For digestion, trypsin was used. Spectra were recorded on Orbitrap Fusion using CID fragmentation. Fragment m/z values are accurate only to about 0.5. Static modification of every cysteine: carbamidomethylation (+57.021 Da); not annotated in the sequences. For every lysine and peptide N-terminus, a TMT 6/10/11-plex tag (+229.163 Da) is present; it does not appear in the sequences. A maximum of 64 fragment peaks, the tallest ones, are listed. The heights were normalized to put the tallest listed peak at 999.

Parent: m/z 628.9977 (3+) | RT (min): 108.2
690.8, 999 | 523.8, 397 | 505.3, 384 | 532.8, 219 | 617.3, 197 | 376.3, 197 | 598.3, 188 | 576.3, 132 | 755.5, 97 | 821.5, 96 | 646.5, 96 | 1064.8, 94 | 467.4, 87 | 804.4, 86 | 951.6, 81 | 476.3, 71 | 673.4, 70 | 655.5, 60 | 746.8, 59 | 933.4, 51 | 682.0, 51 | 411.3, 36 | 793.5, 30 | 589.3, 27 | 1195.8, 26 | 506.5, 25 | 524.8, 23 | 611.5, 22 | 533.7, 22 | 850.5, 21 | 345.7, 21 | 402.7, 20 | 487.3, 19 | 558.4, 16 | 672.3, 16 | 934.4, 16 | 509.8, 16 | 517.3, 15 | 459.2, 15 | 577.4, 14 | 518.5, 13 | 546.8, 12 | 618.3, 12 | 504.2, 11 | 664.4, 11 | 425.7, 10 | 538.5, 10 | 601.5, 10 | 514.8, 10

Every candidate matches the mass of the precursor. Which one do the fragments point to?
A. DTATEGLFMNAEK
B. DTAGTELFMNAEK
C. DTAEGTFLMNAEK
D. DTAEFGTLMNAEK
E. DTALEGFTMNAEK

D. Matched b and y ions per candidate: 12 for A, 11 for B, 15 for C, 18 for D and 10 for E.

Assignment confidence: near certain
What each peak is:
376.3 y1
505.3 y2
576.3 y3
345.7 y4++
821.5 y5
411.3 y5++
646.5 b4
793.5 b5
850.5 b6
951.6 b7
476.3 b7++
1064.8 b8
532.8 b8++
1195.8 b9
598.3 b9++
655.5 b10++
690.8 b11++
755.5 b12++
673.4 y4-NH3
804.4 y5-NH3
611.5 y9-H2O++
467.4 b7-H2O++
523.8 b8-H2O++
589.3 b9-H2O++
682.0 b11-H2O++
506.5 y2 isotope
577.4 y3 isotope